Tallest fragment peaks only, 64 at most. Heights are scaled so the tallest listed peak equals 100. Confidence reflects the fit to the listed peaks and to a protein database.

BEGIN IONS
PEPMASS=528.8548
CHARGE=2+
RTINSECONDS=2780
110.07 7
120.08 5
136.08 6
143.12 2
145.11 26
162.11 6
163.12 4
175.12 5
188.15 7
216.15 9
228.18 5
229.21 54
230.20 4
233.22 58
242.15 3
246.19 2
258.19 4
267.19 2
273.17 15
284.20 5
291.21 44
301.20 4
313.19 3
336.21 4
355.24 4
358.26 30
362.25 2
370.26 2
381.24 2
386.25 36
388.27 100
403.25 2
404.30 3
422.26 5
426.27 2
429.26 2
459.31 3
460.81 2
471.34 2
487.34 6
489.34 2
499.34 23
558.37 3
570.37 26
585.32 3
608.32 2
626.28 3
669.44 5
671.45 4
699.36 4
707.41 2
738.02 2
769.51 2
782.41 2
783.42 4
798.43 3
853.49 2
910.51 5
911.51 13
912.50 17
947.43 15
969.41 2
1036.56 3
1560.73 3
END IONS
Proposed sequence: [+144.1021]-AGILAVPK[+144.1021]
Assignment confidence: confident
Alternative assignments: n/a
Calculated mass: 1055.6947 Da; Explained intensity: 54%; Cleavages seen: 7 of 7; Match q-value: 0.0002; Organism: Neisseria gonorrhoeae; Residues the ladder does not order: none
Explained peaks:
291.21: y1
388.27: y2
487.34: y3
558.37: y4
671.45: y5
216.15: b1
273.17: b2
386.25: b3
499.34: b4
570.37: b5
669.44: b6
370.26: y2-H2O
188.15: a1
358.26: a3
471.34: a4
284.20: int(GIL)
355.24: int(GILA)
145.11: whole tag

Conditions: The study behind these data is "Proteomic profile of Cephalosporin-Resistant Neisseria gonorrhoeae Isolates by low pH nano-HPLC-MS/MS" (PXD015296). Organism(s): Neisseria gonorrhoeae. Conditions of this sample: material: cells; medium: GC agar; time: 20 h growth; extract: whole-cell lysate, tryptic peptides; itraq channels: reference strain ATCC 49226 (114) and three cephalosporin-resistant clinical isolates (115, 116, 117). The sample was digested using trypsin. Instrument of acquisition: Q Exactive.